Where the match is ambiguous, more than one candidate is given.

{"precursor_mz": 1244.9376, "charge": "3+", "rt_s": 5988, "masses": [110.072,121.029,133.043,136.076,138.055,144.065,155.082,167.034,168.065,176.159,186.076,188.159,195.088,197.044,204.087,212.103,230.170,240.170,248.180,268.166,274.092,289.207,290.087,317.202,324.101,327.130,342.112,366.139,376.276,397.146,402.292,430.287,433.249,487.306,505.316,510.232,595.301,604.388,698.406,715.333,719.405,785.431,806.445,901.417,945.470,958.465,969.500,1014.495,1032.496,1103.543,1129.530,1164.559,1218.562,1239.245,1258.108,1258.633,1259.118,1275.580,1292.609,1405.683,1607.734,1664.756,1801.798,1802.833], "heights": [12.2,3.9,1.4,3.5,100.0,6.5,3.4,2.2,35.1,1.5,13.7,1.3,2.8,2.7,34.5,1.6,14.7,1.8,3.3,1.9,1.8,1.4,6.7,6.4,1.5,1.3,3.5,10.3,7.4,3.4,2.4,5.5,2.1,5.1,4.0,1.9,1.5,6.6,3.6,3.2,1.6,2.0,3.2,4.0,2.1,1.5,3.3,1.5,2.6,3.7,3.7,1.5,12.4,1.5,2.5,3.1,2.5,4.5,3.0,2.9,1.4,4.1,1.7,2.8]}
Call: [+229.1629]-SLGPNSC[+57.0215]SAN[+0.9840]GPGLYLIHGSDLYC[+57.0215]YSDVEK[+229.1629] (prob. 99%)
Modified residues: a TMT 6/10/11-plex tag on the N-terminus, carbamidomethylation on C7, deamidation on N10, carbamidomethylation on C24 and a TMT 6/10/11-plex tag on K30
Chemical formula: C157[13C]8H252N38[15N]2O54S2
Mass error: +1.5 ppm
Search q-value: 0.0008
Protein: Hemopexin (HPX, A0A8C0T7L3)
Position in protein: 408-437
Taxon: Canis lupus
Residues whose order the peaks leave open: P4-N5, P12-Y15, S20-D21
Fragment annotation: y1 (376.276) | y2 (505.316) | y3 (604.388) | y4 (719.405) | y5 (806.445) | y6 (969.500) | y7 (1129.530) | y8 (1292.609) | y9 (1405.683) | y11 (1607.734) | y12 (1664.756) | y13 (1801.798) | y13^2+ (901.417) | y15^2+ (1014.495) | y20^2+ (1258.108) | b1 (317.202) | b2 (430.287) | b3 (487.306) | b5 (698.406) | b6 (785.431) | b7 (945.470) | b8 (1032.496) | b9 (1103.543) | b10 (1218.562) | b11 (1275.580) | b21^2+ (1164.559) | a1 (289.207) | a2 (402.292) | precursor-NH3^3+ (1239.245) | internal GPG (212.103) | internal LGP (268.166) | internal N[+0.9840]GPG (327.130) | internal HGSD (397.146) | immonium H (110.072) | immonium C(cam) (133.043) | immonium Y (136.076) | cleaved tag (230.170)

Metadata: Sample origin: Canis lupus familiaris. Plasma proteome profiles of dogs with pyometra, a uterine inflammatory disease from secondary bacterial infection, were compared with clinically healthy dogs. Six healthy and six affected bitches were analysed with TMT sixplex labelling, with a pooled internal standard in each set. Conditions of this sample: material: blood plasma. Digestion of the proteins employed trypsin. These spectra were measured on Q Exactive Plus.